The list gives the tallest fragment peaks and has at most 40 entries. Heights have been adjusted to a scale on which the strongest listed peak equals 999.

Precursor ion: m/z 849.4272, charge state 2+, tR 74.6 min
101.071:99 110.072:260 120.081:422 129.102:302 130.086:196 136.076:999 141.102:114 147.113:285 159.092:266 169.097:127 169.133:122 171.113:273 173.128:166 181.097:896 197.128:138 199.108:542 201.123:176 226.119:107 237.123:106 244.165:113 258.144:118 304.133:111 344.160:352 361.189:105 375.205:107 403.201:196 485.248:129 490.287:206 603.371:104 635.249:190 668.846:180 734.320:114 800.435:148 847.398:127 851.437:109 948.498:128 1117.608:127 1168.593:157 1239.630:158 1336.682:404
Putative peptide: PTYPAGYMDVITLEK
Probability: 99%
Monoisotopic mass: 1696.8382 Da; Precursor error: +1.0 ppm; Share of listed intensity explained: 65%; Bond coverage: 7 of 14; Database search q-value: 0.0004; Source protein: Small ribosomal subunit protein eS4 (RpS4, P41042); Species: Drosophila melanogaster; Neutral mass: 1696.840 Da; Specificity: one end was not made by the enzyme; Order taken from the database: P1-T2, G6-V10, T12-E14
Marked peaks:
147.11 y1
490.29 y4
603.37 y5
1168.59 y10
1239.63 y11
1336.68 y12
668.85 y12^2+
199.11 b2
129.10 y1-18
130.09 y1-17
258.14 y2-18
800.44 y7-17
181.10 b2-18
344.16 b3-18
171.11 a2
141.10 int PA-28
169.10 int PA
226.12 int PAG
635.25 int PAGYMD
136.08 imm Y

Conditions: The sample analysed here came from Drosophila melanogaster. Cleaved with trypsin. Fragmentation was carried out by HCD, with Q Exactive as the instrument.